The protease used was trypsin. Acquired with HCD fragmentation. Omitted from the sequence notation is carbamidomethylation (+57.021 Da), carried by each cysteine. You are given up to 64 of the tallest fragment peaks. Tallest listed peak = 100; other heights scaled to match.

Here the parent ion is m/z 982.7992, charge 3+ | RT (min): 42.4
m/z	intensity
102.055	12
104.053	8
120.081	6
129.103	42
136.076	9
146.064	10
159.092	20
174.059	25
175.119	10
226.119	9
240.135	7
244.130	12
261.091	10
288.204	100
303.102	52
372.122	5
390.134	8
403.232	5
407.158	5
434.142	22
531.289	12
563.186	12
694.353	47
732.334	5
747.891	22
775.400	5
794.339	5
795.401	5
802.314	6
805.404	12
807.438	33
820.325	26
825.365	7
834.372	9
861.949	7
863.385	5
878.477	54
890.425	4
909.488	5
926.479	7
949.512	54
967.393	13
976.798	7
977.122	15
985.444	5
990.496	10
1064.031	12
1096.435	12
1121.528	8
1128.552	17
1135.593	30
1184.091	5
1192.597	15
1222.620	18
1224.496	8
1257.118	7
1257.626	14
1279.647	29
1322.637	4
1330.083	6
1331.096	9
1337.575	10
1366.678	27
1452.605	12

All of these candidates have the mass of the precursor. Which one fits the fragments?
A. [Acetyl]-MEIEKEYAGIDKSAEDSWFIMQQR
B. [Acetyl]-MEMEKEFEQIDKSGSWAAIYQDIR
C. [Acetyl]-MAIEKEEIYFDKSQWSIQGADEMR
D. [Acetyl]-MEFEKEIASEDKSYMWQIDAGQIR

Answer: B

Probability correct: 99%
Fragment ions: 175.12 is y(1), 288.20 is y(2), 403.23 is y(3), 531.29 is y(4), 694.35 is y(5), 807.44 is y(6), 878.48 is y(7), 949.51 is y(8), 1135.59 is y(9), 1222.62 is y(10), 1279.65 is y(11), 1366.68 is y(12), 747.89 is y(13)²⁺, 805.40 is y(14)²⁺, 861.95 is y(15)²⁺, 990.50 is y(17)²⁺, 1064.03 is y(18)²⁺, 1128.55 is y(19)²⁺, 1192.60 is y(20)²⁺, 1257.12 is y(21)²⁺, 1322.64 is y(22)²⁺, 174.06 is b(1), 303.10 is b(2), 434.14 is b(3), 563.19 is b(4), 820.33 is b(6), 967.39 is b(7), 1096.44 is b(8), 1224.50 is b(9), 1337.58 is b(10), 1452.61 is b(11), 834.37 is b(13)²⁺, 1330.08 is b(22)²⁺, 1184.09 is y(20)-NH3²⁺, 802.31 is b(6)-H2O, 825.37 is b(13)-H2O²⁺, 146.06 is a(1), 976.80 is parent-H2O³⁺, 977.12 is parent-NH3³⁺, 244.13 is int. DK, 261.09 is int. EM, 372.12 is int. EME-H2O, 390.13 is int. EME, 407.16 is int. YQD, 102.06 is E immonium, 104.05 is M immonium, 120.08 is F immonium, 136.08 is Y immonium, 159.09 is W immonium, 1257.63 is y(21)²⁺+i